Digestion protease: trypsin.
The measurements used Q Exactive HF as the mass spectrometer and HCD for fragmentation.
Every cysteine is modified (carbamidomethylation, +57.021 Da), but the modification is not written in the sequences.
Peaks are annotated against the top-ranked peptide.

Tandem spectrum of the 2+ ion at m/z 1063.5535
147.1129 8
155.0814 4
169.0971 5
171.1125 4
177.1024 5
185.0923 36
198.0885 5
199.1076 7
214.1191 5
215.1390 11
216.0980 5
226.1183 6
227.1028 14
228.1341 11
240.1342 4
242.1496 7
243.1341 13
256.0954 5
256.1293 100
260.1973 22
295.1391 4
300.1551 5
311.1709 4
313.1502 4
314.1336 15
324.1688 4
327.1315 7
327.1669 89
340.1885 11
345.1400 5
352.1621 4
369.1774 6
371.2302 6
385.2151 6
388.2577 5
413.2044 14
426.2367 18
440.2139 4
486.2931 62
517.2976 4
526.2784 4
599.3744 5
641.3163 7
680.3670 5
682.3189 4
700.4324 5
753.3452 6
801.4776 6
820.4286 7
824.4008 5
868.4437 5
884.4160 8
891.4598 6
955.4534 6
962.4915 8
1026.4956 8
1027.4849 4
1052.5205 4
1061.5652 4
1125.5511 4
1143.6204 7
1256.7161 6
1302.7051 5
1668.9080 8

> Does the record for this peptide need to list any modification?
Modifications to report: none.

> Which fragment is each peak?
147.1129  y1+
198.0885  int(GSA-H2O)
215.1390  a2+
216.0980  int(GSA)
243.1341  b2+
256.1293  int(SAP)
260.1973  y2+
300.1551  b3+
313.1502  int(GSAP)
314.1336  int(PTD)
340.1885  int(IPE)
345.1400  int(EGSA)
369.1774  b4-H2O+
371.2302  y3-H2O+
413.2044  int(PTDV)
440.2139  b5-H2O+
486.2931  y4+
599.3744  y5+
641.3163  int(PTDVLD)
700.4324  y6+
753.3452  b8-H2O+
801.4776  y7+
1143.6204  y10+
1256.7161  y11+
1668.9080  y15+

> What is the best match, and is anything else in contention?
LEGSAPTDVLDNLTTIPELK, very high, 99%

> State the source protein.
PH domain-containing protein (FERMT3, A0ABI8AMF2), residues 334 to 353.

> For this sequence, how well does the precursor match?
Theory gives m/z 1063.5650; the error is then -10.8 ppm.

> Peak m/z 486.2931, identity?
m/z 486.2931, ion y4+, the last 4 residues (PELK), charge 1+.

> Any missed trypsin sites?
No missed sites.